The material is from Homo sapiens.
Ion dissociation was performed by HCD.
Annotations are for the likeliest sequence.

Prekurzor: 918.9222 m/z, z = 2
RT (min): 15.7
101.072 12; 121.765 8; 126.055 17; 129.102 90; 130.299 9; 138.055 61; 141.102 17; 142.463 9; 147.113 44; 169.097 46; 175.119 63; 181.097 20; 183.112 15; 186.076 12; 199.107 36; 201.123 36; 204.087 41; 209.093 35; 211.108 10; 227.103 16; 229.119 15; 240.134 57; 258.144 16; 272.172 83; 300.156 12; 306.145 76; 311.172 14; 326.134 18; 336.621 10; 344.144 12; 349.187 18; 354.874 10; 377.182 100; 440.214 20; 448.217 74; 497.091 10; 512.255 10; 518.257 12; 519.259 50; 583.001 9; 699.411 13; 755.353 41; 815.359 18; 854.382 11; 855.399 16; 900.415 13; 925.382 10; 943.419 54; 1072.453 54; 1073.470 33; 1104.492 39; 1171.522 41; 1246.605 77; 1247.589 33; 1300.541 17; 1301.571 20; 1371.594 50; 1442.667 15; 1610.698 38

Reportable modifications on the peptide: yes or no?
Yes, this peptide carries deamidation on Q9.

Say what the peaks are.
175.119 is y1, 272.172 is y2, 815.359 is y7, 943.419 is y9, 1072.453 is y10, 1171.522 is y11, 1371.594 is y13, 1442.667 is y14, 227.103 is b2, 209.093 is b2-H2O, 306.145 is b3-H2O, 377.182 is b4-H2O, 448.217 is b5-H2O, 519.259 is b6-H2O, 199.107 is a2, 141.102 is int. PA-CO, 169.097 is int. PA, 201.123 is int. EV-CO, 211.108 is int. EV-H2O, 229.119 is int. EV, 240.134 is int. PAA, 300.156 is int. AEV, 311.172 is int. PAAA, 440.214 is int. PAAAE

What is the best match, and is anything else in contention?
1. EPPAAAEVQ[Deamidated]GAGNENEPR (99%)

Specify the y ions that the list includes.
y1, y2, y7, y9, y10, y11, y13 and y14.

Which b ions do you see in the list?
b2.